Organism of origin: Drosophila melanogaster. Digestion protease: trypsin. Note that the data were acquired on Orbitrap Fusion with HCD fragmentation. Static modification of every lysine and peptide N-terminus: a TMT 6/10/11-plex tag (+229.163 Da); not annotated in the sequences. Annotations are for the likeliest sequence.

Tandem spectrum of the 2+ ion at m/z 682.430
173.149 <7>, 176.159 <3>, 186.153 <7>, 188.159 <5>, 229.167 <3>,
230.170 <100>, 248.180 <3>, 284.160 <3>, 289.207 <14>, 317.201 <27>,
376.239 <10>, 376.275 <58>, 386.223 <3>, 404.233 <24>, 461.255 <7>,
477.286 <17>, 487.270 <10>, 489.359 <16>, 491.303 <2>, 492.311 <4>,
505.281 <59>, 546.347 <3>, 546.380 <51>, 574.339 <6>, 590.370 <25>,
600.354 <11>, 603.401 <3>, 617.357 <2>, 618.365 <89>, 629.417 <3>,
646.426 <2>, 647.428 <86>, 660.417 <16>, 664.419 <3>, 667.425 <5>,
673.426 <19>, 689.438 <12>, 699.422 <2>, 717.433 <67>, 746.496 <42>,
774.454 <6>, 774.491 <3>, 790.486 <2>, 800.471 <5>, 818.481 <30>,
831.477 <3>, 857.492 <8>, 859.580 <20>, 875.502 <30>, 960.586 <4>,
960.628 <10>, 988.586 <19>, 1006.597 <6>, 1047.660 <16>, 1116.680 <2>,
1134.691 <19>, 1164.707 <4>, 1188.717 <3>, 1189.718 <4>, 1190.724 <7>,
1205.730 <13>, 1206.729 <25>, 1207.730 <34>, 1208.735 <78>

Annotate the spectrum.
376.275 y1, 489.359 y2, 546.380 y3, 647.428 y4, 746.496 y5, 859.580 y6, 960.628 y7, 1047.660 y8, 317.201 b1, 404.233 b2, 505.281 b3, 618.365 b4, 717.433 b5, 818.481 b6, 875.502 b7, 988.586 b8, 629.417 y4-18, 386.223 b2-18, 487.270 b3-18, 600.354 b4-18, 699.422 b5-18, 800.471 b6-18, 857.492 b7-18, 289.207 a1, 376.239 a2, 477.286 a3, 590.370 a4, 689.438 a5, 790.486 a6, 960.586 a8, 673.426 precursor-18^2+, 230.170 tag ion

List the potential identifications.
1) SSTLVTGLK, 99%